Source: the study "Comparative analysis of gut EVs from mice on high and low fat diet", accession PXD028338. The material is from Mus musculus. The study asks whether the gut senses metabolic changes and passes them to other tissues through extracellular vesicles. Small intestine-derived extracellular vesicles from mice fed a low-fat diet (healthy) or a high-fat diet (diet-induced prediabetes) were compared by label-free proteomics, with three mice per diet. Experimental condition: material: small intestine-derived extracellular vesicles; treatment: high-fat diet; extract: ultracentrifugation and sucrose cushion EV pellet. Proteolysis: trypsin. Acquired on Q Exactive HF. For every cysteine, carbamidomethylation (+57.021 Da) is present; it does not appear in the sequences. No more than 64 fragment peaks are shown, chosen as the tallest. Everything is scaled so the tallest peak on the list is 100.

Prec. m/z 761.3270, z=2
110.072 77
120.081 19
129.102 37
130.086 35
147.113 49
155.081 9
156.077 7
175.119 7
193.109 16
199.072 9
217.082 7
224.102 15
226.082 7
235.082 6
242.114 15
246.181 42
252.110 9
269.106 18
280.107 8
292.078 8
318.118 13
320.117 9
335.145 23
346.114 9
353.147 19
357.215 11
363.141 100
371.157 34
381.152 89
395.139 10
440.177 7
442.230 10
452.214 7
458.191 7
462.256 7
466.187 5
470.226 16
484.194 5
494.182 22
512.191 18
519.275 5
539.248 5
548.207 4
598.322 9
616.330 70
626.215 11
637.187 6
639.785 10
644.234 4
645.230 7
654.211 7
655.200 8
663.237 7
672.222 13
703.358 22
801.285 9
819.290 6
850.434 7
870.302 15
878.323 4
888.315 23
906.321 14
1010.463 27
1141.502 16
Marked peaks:
y1 +K 147.113
y2 +V 246.181
y4 +SE 462.256
y5 +G 519.275
y6 +P 616.330
y7 +S 703.358
y8 +F 850.434
y9 +C 1010.463
y10 +M 1141.502
y11++ +H 639.785
b3 +ENH 381.152
b4 +M 512.191
b5 +C 672.222
b6 +F 819.290
b7 +S 906.321
y1-H2O 129.102
y1-NH3 130.086
y3-H2O 357.215
y6-H2O 598.322
b2-H2O 226.082
b3-H2O 363.141
b4-H2O 494.182
b5-H2O 654.211
b5-NH3 655.200
b6-H2O 801.285
b7-H2O 888.315
a4 484.194
a7 878.323
int. PG 155.081
int. SE-H2O 199.072
int. SE 217.082
int. SPG-H2O 224.102
int. SPG 242.114
int. NH 252.110
int. HM 269.106
int. MC 292.078
int. PGSE 371.157
int. CFS 395.139
int. PGSEV 470.226
imm(H) 110.072
imm(F) 120.081
Candidates, best first:
1. ENHMCFSPGSEVK, very strong
Modifications: only the fixed ones
Calculated monoisotopic mass: 1520.6388 Da
Precursor mass error: +0.4 ppm
Intensity explained: 81%
Bond coverage: 10 of 12
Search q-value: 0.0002
From protein: Galectin-2 (Lgals2, Q9CQW5)
Location: 71-83
Organism: Mus musculus
Neutral mass: 1520.639 Da